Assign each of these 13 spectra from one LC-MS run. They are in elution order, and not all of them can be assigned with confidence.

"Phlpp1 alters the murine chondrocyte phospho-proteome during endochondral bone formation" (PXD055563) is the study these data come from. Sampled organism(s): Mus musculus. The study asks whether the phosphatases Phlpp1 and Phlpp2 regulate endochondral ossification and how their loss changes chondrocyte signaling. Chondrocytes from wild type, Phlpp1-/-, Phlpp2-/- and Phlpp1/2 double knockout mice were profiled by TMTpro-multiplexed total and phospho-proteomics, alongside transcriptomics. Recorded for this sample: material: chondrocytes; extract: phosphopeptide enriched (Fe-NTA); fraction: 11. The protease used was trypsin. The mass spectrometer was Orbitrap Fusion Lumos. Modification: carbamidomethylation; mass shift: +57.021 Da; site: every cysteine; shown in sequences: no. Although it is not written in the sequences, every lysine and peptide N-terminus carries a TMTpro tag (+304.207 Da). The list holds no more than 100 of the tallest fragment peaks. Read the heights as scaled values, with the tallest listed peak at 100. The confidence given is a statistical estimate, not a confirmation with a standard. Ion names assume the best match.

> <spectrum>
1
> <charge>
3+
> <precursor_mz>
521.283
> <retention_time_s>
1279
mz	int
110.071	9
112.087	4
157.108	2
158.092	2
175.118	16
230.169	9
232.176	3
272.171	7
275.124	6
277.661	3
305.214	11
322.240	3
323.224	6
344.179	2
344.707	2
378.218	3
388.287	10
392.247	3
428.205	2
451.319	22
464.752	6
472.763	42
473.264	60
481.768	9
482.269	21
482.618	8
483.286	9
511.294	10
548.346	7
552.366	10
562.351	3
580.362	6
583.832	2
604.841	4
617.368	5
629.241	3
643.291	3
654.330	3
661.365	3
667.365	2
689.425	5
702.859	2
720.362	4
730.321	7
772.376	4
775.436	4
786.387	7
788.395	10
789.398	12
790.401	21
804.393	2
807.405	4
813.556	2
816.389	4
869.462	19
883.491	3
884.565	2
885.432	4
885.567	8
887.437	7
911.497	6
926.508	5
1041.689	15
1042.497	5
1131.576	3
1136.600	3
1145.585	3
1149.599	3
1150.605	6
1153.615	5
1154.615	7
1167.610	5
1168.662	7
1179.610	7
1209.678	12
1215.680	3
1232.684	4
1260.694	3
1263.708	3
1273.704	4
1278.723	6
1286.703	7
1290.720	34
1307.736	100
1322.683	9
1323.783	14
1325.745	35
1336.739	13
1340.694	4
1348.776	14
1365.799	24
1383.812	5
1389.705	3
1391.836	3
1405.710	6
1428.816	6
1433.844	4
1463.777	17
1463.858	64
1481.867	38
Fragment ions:
110.071  imm H
112.087  imm R-NH3
305.214  intact tag
344.707  b4-H3PO4++
392.247  b1+
428.205  b5-H2O++
451.319  y1+
548.346  b2+
552.366  y2+
617.368  b3-H3PO4+
689.425  y3+
775.436  b5-H3PO4+
786.387  b4+
Candidate: SRS(ph)ASHTK (85%)

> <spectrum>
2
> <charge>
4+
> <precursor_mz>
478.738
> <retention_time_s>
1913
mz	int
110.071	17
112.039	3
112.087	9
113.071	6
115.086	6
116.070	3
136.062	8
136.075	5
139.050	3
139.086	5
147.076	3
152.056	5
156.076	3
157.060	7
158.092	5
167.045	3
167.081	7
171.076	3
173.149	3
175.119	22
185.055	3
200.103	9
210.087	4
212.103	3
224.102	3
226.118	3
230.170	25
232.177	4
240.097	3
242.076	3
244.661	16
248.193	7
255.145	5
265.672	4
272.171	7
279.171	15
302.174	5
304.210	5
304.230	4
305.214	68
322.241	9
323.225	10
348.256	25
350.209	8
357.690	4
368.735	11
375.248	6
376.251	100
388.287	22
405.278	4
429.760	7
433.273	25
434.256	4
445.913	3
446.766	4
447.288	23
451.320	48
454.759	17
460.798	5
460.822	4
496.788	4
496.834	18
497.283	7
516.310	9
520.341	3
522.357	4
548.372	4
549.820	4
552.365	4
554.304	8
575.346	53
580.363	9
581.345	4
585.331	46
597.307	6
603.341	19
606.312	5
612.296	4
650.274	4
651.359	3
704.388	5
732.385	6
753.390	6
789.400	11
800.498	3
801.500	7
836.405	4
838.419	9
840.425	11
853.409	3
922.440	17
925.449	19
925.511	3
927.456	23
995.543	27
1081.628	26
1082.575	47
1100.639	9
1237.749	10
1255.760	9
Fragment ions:
112.087  imm R-NH3
305.214  intact tag
348.256  a1+
368.735  y3++
376.251  b1+
447.288  b2+
451.320  y1+
454.759  y5++
516.310  b3-H3PO4+
580.363  y2+
597.307  y8-H2O++
603.341  b4-H3PO4+
606.312  y8++
732.385  b5-H3PO4+
995.543  y6+
1082.575  y7+
Candidate: AAS(ph)SESSGDREK (75%); or AASS(ph)ESSGDREK (25%)
The site of the modification is ambiguous.

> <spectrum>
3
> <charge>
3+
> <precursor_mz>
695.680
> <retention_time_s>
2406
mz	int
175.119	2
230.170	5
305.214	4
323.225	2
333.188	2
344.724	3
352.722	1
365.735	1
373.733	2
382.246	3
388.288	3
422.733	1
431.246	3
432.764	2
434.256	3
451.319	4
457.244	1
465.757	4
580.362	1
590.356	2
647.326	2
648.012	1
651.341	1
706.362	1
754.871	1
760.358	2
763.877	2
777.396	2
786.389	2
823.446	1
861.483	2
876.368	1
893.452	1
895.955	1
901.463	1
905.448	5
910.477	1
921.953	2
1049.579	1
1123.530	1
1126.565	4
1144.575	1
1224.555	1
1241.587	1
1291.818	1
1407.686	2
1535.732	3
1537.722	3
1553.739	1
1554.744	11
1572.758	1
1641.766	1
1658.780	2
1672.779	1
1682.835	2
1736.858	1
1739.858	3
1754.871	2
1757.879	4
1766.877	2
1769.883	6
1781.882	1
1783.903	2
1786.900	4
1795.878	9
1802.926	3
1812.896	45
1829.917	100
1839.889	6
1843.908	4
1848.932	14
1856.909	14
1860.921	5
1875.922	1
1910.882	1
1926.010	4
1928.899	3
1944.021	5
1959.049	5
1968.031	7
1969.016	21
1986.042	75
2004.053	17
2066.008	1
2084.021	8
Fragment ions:
305.214  intact tag
373.733  b3++
422.733  b4-NH3++
431.246  b4++
434.256  b1+
451.319  y1+
465.757  b5-H3PO4++
580.362  y2+
590.356  b2+
647.326  b8-H3PO4++
777.396  y10-H3PO4++
823.446  y4+
861.483  b4+
893.452  y5-NH3+
910.477  y5+
1126.565  y7-H3PO4+
1224.555  y7+
1241.587  y8-H3PO4+
1407.686  b9-H3PO4+
Candidate: ERRDS(ph)FSENEK (90%)

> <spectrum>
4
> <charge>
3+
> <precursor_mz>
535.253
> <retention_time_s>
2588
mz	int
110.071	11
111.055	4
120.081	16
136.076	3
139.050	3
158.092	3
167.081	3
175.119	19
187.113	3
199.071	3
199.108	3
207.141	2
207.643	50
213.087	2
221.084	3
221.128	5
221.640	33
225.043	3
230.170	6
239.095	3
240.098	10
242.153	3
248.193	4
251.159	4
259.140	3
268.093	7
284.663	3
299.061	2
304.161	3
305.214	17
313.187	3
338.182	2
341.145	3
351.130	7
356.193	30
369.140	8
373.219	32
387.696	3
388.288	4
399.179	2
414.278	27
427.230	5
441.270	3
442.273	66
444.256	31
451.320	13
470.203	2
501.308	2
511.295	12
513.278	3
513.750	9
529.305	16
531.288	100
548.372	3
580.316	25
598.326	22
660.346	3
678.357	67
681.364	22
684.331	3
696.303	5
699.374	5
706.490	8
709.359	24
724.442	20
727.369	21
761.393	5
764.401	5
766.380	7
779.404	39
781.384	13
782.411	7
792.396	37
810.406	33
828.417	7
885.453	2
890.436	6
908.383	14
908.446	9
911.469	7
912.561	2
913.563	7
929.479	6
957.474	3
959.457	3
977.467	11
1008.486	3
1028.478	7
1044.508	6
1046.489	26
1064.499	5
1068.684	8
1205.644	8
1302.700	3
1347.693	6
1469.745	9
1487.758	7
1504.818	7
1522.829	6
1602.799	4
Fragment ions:
110.071  imm H
120.081  imm F
158.092  y1-NH3+
175.119  y1+
187.113  y3++
199.108  int PT
221.640  b1++
259.140  y2-NH3+
305.214  intact tag
356.193  y3-NH3+
373.219  y3+
414.278  a1+
427.230  y4-NH3+
442.273  b1+
444.256  y4+
501.308  a2+
511.295  b2-H2O+
513.278  y5-H2O+
529.305  b2+
531.288  y5+
598.326  b3-H3PO4+
660.346  y6-H2O+
678.357  y6+
696.303  b3+
727.369  b4-H3PO4+
761.393  y7-H2O+
779.404  y7+
828.417  b5-H3PO4+
890.436  y8-H2O+
908.383  b5-H2O+
908.446  y8+
977.467  y9-H3PO4+
1064.499  y10-H3PO4+
Candidate: HSS(ph)ETFSAPTR (98%)

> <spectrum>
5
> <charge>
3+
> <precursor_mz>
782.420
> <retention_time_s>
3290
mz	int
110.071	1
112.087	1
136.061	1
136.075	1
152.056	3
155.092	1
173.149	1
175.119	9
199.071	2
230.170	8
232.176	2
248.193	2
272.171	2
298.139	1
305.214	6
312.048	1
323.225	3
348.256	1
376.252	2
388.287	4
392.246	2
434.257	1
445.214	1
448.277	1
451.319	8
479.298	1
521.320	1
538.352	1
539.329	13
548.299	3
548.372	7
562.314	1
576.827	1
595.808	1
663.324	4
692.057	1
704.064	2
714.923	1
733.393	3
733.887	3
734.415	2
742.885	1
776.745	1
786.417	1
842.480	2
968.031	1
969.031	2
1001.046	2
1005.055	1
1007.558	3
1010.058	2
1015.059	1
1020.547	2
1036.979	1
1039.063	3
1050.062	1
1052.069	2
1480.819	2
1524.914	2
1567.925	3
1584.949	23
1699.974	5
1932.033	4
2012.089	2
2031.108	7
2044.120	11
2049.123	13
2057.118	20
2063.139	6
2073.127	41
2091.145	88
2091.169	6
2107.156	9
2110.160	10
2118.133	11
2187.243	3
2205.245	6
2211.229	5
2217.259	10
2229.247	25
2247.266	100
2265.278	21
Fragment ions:
112.087  imm R-NH3
175.119  y1+
305.214  intact tag
392.246  b1+
448.277  y8++
539.329  y5+
548.299  b3-H3PO4+
576.827  y10++
663.324  b4-H3PO4+
776.745  precursor-NH3+++
1007.558  y9-NH3+
1567.925  y11-NH3+
1584.949  y11+
1699.974  y12+
Candidate: SS(ph)SDKQEVTRPPGLR (50%); or SSS(ph)DKQEVTRPPGLR (40%); or S(ph)SSDKQEVTRPPGLR (5%)
The site of the modification is ambiguous.

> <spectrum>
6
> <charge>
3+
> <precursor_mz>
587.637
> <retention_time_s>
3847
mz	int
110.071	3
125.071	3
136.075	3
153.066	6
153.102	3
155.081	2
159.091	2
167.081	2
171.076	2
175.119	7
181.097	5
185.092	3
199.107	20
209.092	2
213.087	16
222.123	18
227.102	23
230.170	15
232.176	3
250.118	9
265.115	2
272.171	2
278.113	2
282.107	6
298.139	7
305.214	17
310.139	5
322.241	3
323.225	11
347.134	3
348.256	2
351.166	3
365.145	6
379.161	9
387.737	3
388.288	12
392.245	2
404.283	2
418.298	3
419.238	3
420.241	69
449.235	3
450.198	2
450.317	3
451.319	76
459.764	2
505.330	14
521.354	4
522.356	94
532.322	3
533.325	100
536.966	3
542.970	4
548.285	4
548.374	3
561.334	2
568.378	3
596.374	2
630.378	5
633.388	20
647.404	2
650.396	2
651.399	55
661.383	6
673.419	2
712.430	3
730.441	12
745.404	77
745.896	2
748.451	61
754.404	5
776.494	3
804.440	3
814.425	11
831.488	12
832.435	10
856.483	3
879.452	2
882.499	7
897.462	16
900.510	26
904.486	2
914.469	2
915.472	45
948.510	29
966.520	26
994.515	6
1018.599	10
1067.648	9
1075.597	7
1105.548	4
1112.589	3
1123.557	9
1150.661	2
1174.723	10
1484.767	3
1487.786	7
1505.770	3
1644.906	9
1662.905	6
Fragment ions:
185.092  int PD-CO
199.107  int PE-CO
209.092  int PE-H2O
213.087  int PD
227.102  int PE
298.139  int PEA
305.214  intact tag
392.245  a1+
420.241  b1+
451.319  y1+
459.764  y6-H3PO4++
505.330  a2+
522.356  y2+
533.325  b2+
630.378  b3+
633.388  y3-H2O+
651.399  y3+
730.441  y4-H2O+
745.404  b4+
748.451  y4+
804.440  a5+
814.425  b5-H2O+
831.488  y5-H3PO4+
832.435  b5+
915.472  b6-H3PO4+
Candidate: DLPDST(ph)PEAK (98%)

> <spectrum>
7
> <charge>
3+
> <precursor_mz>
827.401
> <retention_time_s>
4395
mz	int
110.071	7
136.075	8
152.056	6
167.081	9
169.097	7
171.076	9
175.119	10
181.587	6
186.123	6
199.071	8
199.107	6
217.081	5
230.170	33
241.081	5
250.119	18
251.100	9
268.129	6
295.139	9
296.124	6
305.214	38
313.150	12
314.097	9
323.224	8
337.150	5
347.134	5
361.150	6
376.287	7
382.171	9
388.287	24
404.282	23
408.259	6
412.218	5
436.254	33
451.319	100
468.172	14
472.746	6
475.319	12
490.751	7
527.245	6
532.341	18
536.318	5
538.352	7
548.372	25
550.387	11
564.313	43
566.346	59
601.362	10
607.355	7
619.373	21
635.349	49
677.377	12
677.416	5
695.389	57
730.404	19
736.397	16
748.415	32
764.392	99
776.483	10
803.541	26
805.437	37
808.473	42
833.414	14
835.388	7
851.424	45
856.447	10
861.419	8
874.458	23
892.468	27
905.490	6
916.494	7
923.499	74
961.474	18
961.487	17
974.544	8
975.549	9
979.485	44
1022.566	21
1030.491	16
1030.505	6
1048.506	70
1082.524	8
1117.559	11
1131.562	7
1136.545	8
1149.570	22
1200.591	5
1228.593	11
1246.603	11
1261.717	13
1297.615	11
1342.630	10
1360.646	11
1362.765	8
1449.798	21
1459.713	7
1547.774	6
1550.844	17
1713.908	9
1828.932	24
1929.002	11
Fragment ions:
199.071  int ES-H2O
199.107  int PT
217.081  int ES
295.139  int PTN-H2O
305.214  intact tag
313.150  int PTN
408.259  a1+
412.218  int PTNV
436.254  b1+
451.319  y1+
527.245  int PTNVD
536.318  a2+
564.313  b2+
566.346  y2+
607.355  a3+
635.349  b3+
677.377  y3-H2O+
695.389  y3+
736.397  a4+
764.392  b4+
808.473  y4+
833.414  b5-H2O+
851.424  b5+
905.490  y5-H2O+
923.499  y5+
961.474  b6-H2O+
979.485  b6+
1022.566  y6+
1048.506  b7-H3PO4+
1246.603  b9-H3PO4+
1360.646  b10-H3PO4+
1459.713  b11-H3PO4+
Candidate: MQAESQS(ph)PTNVDLEDK (95%)

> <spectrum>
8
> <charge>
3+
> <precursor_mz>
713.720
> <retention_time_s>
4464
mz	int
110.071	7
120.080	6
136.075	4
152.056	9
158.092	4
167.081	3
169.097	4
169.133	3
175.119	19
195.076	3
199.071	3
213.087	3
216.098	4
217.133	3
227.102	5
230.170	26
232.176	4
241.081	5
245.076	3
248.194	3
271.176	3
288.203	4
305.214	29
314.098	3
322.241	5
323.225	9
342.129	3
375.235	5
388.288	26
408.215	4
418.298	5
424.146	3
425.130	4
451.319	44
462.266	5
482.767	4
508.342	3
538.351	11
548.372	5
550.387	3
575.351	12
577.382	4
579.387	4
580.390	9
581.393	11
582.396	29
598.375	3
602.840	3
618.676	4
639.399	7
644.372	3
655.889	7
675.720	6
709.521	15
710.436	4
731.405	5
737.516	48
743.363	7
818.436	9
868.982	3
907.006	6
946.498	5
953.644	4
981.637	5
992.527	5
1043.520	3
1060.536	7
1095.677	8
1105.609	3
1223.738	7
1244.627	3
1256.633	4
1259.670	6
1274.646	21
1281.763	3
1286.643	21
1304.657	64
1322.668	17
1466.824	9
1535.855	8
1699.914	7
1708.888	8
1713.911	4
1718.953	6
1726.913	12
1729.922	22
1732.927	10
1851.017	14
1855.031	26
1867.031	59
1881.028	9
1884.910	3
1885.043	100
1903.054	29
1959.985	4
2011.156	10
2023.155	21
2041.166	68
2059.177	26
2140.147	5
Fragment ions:
120.080  imm F
158.092  y1-NH3+
175.119  y1+
271.176  y2-NH3+
288.203  y2+
305.214  intact tag
375.235  y3+
462.266  y4+
575.351  y5+
644.372  y6-H3PO4+
655.889  b6++
709.521  a1+
731.405  y7-H3PO4+
737.516  b1+
818.436  y8-H3PO4+
946.498  y9-H3PO4+
953.644  a3+
981.637  b3+
1060.536  y10-H3PO4+
1095.677  b4+
1223.738  b5+
1304.657  y12-H3PO4+
1466.824  b8-H3PO4+
Candidate: KPFNQSSS(ph)LSSLR (75%); or KPFNQSS(ph)SLSSLR (20%)
The site of the modification is ambiguous.

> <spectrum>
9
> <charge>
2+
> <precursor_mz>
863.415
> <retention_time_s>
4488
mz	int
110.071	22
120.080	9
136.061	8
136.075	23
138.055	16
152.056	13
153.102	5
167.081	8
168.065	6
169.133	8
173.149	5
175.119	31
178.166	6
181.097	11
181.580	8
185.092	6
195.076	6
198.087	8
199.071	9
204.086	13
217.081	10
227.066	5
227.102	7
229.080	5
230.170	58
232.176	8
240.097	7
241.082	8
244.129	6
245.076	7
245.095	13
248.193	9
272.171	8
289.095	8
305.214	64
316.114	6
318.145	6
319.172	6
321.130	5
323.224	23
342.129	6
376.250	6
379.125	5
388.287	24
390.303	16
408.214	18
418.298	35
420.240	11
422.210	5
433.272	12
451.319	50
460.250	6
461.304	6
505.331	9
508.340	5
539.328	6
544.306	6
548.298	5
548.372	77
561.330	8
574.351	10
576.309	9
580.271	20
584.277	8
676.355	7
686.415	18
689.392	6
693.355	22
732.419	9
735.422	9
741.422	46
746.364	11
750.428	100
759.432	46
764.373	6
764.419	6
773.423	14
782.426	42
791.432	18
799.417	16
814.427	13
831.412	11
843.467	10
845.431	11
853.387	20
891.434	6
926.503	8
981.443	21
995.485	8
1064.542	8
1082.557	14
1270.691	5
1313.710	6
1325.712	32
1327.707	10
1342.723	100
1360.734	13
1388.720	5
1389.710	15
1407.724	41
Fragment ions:
175.119  y1+
305.214  intact tag
319.172  y3+
390.303  a1+
418.298  b1+
505.331  b2+
574.351  b3-H3PO4+
576.309  y6+
689.392  y7+
814.427  precursor-H3PO4++
831.412  precursor-CH4SO++
843.467  y9-CH4SO+
Candidate: LSS(ph)M(ox)AM(ox)ISGLSGR (90%)

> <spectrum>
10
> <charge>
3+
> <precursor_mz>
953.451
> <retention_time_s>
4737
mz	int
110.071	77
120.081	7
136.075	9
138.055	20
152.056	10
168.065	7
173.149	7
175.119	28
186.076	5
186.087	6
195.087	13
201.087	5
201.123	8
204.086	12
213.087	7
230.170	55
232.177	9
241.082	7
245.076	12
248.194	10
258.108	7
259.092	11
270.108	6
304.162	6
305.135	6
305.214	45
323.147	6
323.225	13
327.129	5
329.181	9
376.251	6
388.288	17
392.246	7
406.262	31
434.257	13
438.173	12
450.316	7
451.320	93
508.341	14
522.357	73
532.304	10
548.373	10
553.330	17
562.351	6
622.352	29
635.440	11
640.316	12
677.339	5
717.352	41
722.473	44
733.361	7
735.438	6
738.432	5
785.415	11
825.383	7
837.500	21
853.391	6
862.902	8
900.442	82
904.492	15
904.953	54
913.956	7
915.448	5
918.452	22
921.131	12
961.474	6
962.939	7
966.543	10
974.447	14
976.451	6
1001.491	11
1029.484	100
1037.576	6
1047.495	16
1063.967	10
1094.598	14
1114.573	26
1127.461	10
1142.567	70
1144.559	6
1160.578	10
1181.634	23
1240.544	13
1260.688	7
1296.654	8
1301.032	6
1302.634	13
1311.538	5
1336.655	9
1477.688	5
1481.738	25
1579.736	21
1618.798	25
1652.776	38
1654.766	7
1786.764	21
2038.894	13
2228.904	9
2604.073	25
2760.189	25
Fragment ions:
110.071  imm H
120.081  imm F
136.075  imm Y
186.087  int GQ
195.087  int HG
201.087  int AE
201.123  int SI
245.076  int DE
258.108  int GAE
305.214  intact tag
323.147  int HGQ
406.262  b1+
438.173  int HGQD
451.320  y1+
522.357  y2+
553.330  b2+
622.352  b3-H3PO4+
635.440  y3+
640.316  b8-H3PO4++
722.473  y4+
785.415  b4-H3PO4+
837.500  y5+
900.442  b5-H3PO4+
966.543  y6+
1029.484  b6-H3PO4+
1037.576  y7+
1094.598  y8+
1127.461  b6+
1142.567  b7-H3PO4+
1181.634  y9+
1240.544  b7+
1296.654  y10+
1336.655  b9-H3PO4+
1481.738  y12+
1579.736  b11-H3PO4+
1618.798  y13+
2038.894  b16-H3PO4+
Candidate: TFS(ph)YDEIHGQDSGAEDSIAK (99%)

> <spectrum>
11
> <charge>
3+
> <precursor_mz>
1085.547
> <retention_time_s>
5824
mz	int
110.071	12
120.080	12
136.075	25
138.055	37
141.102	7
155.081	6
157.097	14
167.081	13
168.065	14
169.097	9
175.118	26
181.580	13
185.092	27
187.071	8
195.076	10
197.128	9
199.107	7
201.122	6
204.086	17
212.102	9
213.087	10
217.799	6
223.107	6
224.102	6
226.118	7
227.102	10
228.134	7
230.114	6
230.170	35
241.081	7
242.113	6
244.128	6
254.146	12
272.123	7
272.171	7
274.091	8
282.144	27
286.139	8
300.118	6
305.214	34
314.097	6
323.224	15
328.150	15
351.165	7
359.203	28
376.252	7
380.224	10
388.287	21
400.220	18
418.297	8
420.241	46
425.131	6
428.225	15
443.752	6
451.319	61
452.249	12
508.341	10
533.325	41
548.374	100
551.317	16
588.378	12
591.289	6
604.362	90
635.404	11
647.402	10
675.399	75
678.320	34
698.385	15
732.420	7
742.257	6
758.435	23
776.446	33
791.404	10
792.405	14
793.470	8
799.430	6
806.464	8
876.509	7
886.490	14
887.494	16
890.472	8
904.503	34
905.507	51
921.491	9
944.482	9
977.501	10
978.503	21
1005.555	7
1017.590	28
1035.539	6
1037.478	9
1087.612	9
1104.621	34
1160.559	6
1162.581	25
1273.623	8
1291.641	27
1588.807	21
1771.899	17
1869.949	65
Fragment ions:
136.075  imm Y
175.118  y1+
226.118  int AAT-H2O
244.128  int AAT
272.123  int SPS
282.144  int PSP
305.214  intact tag
359.203  y3+
420.241  b1+
428.225  y4-H3PO4+
533.325  b2+
591.289  y5-H3PO4+
604.362  b3+
647.402  a4+
675.399  b4+
678.320  y6-H3PO4+
758.435  b5-H2O+
776.446  b5+
791.404  y7-H3PO4+
876.509  a6+
886.490  b6-H2O+
887.494  b6-H2O+ 13C
890.472  y8-H3PO4+
904.503  b6+
977.501  y9-H3PO4+
1017.590  b7+
1104.621  b8+
1162.581  y11-H3PO4+
1771.899  y17-H3PO4+
Candidate: DLAATQISPSPPSPSIQGQSVLSYS(ph)PSR (98%)

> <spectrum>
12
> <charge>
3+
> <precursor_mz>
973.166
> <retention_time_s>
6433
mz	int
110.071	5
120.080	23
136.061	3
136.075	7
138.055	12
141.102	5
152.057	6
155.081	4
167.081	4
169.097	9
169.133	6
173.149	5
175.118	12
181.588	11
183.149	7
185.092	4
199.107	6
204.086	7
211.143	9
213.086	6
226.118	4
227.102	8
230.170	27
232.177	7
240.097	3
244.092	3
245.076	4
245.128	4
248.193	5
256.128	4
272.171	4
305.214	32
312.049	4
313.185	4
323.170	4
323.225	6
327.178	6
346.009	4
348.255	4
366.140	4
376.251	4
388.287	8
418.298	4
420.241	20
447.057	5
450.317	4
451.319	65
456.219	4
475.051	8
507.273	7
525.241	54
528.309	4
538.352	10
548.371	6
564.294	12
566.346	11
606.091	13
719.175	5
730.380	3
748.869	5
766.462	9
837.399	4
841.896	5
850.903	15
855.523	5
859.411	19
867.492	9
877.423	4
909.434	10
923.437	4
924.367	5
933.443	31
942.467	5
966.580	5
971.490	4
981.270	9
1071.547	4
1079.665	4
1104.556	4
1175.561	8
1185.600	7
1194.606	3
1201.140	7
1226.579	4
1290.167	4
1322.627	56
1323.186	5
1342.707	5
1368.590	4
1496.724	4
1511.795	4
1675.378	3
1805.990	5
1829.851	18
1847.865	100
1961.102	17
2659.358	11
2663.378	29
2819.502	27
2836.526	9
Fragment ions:
120.080  imm F
305.214  intact tag
420.241  b1+
451.319  y1+
507.273  b2+
564.294  b3+
566.346  y2+
748.869  b12-H3PO4++
766.462  y4+
859.411  b6-H3PO4+
966.580  y6+
1079.665  y7+
1496.724  b12-H3PO4+
1961.102  y15+
Candidate: DSGPES(ph)PGRTPEPFLSLSLDK (70%); or DSGPESPGRT(ph)PEPFLSLSLDK (30%)
The site of the modification is ambiguous.

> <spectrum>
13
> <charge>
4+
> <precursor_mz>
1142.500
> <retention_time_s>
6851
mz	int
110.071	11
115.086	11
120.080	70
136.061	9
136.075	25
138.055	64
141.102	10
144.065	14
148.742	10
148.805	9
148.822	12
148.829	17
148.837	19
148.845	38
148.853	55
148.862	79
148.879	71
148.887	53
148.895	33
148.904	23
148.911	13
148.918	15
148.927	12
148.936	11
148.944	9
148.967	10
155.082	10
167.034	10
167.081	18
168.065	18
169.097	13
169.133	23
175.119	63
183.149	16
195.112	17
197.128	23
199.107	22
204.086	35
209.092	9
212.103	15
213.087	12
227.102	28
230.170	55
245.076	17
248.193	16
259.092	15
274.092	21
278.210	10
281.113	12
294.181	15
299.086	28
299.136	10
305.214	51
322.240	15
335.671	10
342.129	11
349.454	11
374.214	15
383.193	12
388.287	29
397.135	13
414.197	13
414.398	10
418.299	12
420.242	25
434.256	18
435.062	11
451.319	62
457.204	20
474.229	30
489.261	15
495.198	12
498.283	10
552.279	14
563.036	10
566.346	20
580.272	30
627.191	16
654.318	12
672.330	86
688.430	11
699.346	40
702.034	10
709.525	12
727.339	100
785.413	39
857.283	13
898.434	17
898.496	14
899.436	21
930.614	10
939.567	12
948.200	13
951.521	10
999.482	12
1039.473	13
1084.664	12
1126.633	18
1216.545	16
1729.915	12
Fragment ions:
120.080  imm F
136.075  imm Y
175.119  y1+
305.214  intact tag
383.193  int PIGD
420.242  b1+
457.204  y4-NH3+
474.229  y4+
552.279  a2+
580.272  b2+
654.318  y6-H2O+
672.330  y6+
699.346  a3+
727.339  b3+
785.413  y7+
898.496  y8+
Candidate: DCFPY(ph)NNYPDSDDDTEAPPPYSPIGDDVQLLPTPSDR (25%); or DCFPYNNY(ph)PDSDDDTEAPPPYSPIGDDVQLLPTPSDR (15%); or DCFPYNNYPDSDDDTEAPPPY(ph)SPIGDDVQLLPTPSDR (10%); or DCFPYNNYPDSDDDTEAPPPYS(ph)PIGDDVQLLPTPSDR (5%)
The site of the modification is ambiguous.